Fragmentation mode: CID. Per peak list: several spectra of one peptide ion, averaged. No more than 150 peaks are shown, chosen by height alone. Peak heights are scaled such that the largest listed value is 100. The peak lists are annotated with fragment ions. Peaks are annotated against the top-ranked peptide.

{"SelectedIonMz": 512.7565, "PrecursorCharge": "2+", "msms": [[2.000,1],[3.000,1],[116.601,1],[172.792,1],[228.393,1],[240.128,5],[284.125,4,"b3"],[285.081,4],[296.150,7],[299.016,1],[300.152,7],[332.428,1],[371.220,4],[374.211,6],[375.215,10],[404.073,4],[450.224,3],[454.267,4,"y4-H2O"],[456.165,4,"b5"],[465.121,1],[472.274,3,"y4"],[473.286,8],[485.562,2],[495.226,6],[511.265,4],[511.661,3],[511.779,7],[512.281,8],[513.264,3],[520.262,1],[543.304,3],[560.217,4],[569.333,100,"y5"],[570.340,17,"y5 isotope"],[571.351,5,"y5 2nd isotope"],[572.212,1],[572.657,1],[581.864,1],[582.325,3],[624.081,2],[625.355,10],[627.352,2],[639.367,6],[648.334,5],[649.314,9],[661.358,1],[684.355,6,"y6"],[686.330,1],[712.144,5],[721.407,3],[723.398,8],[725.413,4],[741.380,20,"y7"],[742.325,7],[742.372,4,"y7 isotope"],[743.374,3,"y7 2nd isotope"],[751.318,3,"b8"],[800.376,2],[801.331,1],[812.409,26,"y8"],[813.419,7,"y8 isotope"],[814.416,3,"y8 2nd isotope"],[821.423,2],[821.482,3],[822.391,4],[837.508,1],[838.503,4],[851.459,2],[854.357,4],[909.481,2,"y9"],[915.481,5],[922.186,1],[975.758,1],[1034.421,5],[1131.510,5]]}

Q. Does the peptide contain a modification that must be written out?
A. None to report.

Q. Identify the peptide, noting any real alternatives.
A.
1. DPAGDPPTVR (99%)

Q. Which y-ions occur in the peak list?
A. y4, y5, y6, y7, y8 and y9.

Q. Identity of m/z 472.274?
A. The ion y4 gives the peak at m/z 472.274; it corresponds to the last 4 residues (PTVR), charge 1+.

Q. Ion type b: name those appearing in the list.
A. b3, b5 and b8.